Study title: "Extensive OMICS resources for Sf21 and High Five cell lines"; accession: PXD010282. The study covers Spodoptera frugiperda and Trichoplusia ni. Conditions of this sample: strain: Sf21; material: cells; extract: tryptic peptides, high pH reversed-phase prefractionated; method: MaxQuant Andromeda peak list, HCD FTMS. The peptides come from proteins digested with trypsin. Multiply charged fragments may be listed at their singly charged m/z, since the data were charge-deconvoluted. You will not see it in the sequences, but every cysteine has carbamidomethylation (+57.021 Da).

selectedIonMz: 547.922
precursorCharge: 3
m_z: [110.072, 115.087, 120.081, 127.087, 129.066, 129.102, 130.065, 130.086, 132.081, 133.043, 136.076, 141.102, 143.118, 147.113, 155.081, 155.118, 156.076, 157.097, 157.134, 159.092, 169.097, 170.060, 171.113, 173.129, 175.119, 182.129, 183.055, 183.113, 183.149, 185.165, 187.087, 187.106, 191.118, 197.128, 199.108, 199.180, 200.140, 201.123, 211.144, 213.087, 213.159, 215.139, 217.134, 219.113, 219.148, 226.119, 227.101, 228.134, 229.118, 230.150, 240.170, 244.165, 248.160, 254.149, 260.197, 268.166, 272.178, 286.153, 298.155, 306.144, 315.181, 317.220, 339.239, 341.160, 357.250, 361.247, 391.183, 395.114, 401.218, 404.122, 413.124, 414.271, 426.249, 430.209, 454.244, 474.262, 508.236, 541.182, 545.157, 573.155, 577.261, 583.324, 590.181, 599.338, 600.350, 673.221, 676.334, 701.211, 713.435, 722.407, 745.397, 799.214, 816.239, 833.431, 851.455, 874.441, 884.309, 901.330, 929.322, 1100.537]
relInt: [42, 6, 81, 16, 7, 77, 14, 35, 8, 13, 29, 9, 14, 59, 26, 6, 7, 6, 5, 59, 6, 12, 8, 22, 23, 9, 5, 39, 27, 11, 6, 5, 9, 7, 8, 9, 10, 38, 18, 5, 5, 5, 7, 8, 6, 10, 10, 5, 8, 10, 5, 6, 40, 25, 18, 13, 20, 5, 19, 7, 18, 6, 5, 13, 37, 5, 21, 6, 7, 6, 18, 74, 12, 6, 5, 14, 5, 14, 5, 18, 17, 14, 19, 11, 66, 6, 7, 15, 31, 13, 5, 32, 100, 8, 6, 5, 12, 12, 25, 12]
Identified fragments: y1 +K (147.11); y2 +L (260.20); y3 +P (357.25); y4 +G (414.27); y5 +W (600.35); y6 +L (713.44); b3 +CDH (413.12); b4 +C (573.16); b5 +Q (701.21); b6 +D (816.24); b7 +L (929.32); y1-H2O (129.10); y1-NH3 (130.09); y3-H2O (339.24); y5-NH3 (583.32); b3-H2O (395.11); b6-NH3 (799.21); a1 (133.04); a4 (545.16); a5 (673.22); a7 (901.33); internal GPL (268.17); internal WGP (341.16); internal CQD (404.12); internal LWGP (454.24); internal DHCQ (541.18); imm. H (110.07); imm. W (159.09)
Plausible peptides: {"CDHCQDLLWGPLK": "near certain"}
Mods: only the fixed ones | Matched intensity: 47% | Bonds covered: 10 of 12 | Stretches of unproven order: C1-H3